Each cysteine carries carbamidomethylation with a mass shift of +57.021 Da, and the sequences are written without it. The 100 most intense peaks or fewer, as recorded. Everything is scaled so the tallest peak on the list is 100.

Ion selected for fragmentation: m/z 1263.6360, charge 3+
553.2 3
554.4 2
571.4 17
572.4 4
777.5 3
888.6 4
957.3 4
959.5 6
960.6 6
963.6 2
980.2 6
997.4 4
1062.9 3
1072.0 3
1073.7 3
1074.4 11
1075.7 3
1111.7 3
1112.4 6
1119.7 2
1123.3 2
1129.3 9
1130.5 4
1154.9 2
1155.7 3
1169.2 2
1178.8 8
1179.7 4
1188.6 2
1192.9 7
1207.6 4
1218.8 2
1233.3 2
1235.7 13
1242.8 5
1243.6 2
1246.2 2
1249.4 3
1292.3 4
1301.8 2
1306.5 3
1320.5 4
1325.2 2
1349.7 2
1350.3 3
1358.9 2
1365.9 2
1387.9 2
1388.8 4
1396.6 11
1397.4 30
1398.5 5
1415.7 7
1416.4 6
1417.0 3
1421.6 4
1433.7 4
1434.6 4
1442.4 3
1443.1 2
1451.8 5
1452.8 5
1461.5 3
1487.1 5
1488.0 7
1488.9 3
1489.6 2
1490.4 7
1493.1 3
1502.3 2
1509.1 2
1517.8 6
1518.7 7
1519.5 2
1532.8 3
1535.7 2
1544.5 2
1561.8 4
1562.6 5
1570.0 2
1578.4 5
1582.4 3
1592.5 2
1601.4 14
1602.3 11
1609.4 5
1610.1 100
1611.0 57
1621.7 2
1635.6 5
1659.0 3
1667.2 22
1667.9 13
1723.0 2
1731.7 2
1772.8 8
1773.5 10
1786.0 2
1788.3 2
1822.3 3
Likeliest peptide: ITIENPSGGQPILIVDNDKYAEM[+15.9949]SLDATTDPLDVK
Estimated probability: 99%
Other possibilities: none found
PTMs: oxidation on M23
Formula: C164H266N40O60S
Calculated monoisotopic mass: 3787.8714 Da
Bond coverage: 12 of 34
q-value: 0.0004
Protein: Flagellar hook-associated protein 1 (flgK, A0A5D0WP00)
Residues: 245-279
Measured neutral mass: 3787.886 Da
Order not shown by the fragments: I1-E4, N5-S7, G8-Q10, P11-I12, D16-Y20, A21-E22, M23-S24, T28-K35
Explained peaks: 571.4: y5 or b5; 888.6: y8; 959.5: y9; 997.4: b10; 1074.4: y10; 1129.3: y20^2; 1178.8: y21^2; 1207.6: b12; 1301.8: b24^2; 1396.6: y25^2; 1421.6: y13; 1517.8: y28^2; 1610.1: y30^2 or b30^2; 1621.7: y15; 1667.2: y31^2

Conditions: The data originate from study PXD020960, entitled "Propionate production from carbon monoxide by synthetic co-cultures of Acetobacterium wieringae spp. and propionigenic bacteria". The study's record names Acetobacterium wieringae and Anaerotignum neopropionicum DSM 3847. Sample conditions: strain: Acetobacterium wieringae strain JM + Anaerotignum neopropionicum DSM 3847; material: cell pellet; treatment: carbon monoxide with 20 mM acetate; medium: basal medium with 1 mM formate, 0.1 g/L yeast extract, 20 mM acetate, CO/N2/CO2 (50:30:20) headspace; time: day 15; extract: SDS lysate, in-gel trypsin digest; fraction: gel slice 2. The protein sample was treated with trypsin for digestion. Acquired on LTQ Orbitrap with CID. Expect fragment mass errors of up to 0.5 m/z.